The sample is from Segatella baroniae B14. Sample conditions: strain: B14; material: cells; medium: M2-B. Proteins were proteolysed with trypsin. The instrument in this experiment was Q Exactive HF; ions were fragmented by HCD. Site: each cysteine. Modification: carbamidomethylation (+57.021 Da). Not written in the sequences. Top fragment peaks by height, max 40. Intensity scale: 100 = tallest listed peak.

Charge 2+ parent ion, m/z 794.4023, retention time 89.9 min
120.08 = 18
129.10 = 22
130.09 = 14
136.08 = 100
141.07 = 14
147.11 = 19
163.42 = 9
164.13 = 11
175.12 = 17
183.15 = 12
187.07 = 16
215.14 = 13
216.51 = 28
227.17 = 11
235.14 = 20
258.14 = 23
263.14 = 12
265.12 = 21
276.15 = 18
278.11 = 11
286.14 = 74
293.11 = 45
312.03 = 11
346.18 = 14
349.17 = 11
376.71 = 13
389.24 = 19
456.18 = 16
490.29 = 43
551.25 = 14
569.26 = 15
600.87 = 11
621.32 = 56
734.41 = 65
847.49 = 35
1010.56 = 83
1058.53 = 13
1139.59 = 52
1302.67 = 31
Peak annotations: 129.10 y1-H2O, 130.09 y1-NH3, 136.08 Imm-Y, 147.11 y1, 187.07 b2, 215.14 TL internal, 227.17 II internal, 235.14 VY-CO internal, 258.14 a3, 263.14 VY internal, 265.12 YE-CO internal, 276.15 y2, 286.14 b3, 293.11 YE internal, 346.18 IMT internal, 389.24 y3, 456.18 YEY internal, 490.29 y4, 569.26 YEYI internal, 621.32 y5, 734.41 y6, 847.49 y7, 1010.56 y8, 1139.59 y9, 1302.67 y10
Proposed peptides:
- ADVYEYIIMTLEK (0.99)
Chemical formula: C73H114N14O23S
Calculated monoisotopic mass: 1586.7902 Da
Error: -0.1 ppm
Cleavages seen: 11 of 12
From protein: Putative lipoprotein (PBR_0364, D8DY15)
Stretches of unproven order: A1-D2